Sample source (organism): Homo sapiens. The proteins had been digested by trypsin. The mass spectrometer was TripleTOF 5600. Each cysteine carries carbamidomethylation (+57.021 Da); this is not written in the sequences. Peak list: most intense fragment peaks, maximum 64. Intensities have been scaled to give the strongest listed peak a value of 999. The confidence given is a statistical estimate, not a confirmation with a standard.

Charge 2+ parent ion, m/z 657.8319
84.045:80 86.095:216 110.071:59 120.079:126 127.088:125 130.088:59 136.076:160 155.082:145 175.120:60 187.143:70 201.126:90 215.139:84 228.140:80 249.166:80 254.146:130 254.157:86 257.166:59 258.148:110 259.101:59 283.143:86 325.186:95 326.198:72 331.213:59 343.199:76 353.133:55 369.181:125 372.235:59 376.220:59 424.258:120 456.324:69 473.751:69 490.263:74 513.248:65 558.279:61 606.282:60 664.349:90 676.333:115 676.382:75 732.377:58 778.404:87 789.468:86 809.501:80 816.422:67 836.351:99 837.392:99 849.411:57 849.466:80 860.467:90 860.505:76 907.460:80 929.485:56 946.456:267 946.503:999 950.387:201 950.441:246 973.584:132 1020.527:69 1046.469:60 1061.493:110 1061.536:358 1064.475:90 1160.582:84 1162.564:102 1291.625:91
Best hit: GPVDPANWFGVR 99%
Modifications: none | Calculated monoisotopic mass: 1313.6517 Da | Mass error: -1.8 ppm | Backbone bonds with an ion: 8 of 11 | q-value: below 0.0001 | Measured neutral mass: 1313.649 Da
Fragment assignments:
immonium F 120.079
a2 127.088
b2 155.082
y1 175.120
b3 254.146
y2-NH3 257.166
PAN internal 283.143
y3 331.213
b4 369.181
y8 2+ 473.751
y5 664.349
y6 778.404
b8 837.392
y8-NH3 929.485
y8 946.503
y9 1061.536
y10 1160.582